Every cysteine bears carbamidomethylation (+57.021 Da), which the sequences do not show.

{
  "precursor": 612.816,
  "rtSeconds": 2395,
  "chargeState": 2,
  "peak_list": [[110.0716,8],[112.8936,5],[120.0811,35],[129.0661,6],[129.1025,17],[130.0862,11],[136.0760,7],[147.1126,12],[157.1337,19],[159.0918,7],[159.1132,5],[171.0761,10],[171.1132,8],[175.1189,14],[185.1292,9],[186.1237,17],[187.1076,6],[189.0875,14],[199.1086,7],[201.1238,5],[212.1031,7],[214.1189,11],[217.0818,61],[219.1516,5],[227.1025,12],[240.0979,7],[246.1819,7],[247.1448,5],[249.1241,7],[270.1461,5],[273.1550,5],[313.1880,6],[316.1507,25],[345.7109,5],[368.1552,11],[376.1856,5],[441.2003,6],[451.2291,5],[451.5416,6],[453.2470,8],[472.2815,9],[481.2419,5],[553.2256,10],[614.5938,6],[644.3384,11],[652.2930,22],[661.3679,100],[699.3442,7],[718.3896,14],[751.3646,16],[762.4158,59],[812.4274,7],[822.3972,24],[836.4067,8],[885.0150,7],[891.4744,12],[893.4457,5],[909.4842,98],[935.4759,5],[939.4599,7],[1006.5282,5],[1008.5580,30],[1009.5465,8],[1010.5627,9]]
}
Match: TDVFTPLFER, confident
Modifications: none; Chemical formula: C57H85N13O17; Bonds covered: 6 of 9; From protein: Alanine--tRNA ligase, mitochondrial (ALA1, P40825); Taxon: Saccharomyces cerevisiae; Observed mass: 1223.617 Da; Termini: one end was not made by the enzyme; Order taken from the database: T1-D2, P6-L7, F8-E9
Explained peaks: {"F immonium": 120.0811, "TP-CO internal": 171.1132, "y1": 175.1189, "a2": 189.0875, "TP internal": 199.1086, "b2": 217.0818, "VF-CO internal": 219.1516, "VF internal": 247.1448, "FT internal": 249.1241, "b3": 316.1507, "y3": 451.2291, "y5-NH3": 644.3384, "y5": 661.3679, "y6": 762.4158, "y7-H2O": 891.4744, "y7": 909.4842, "y8": 1008.5580}

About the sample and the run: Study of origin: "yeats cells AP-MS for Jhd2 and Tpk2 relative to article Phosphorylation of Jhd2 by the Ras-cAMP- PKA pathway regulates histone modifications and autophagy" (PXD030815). Biological source: Saccharomyces cerevisiae. The sample: material: affinity-purified protein complexes from cell lysate; medium: YPD rich medium; time: grown to OD600 1.0; extract: anti-FLAG or IgG bead affinity purification, on-bead trypsin digest. Peptides were produced with trypsin as the protease. The measurements used Q Exactive HF as the mass spectrometer and HCD for fragmentation.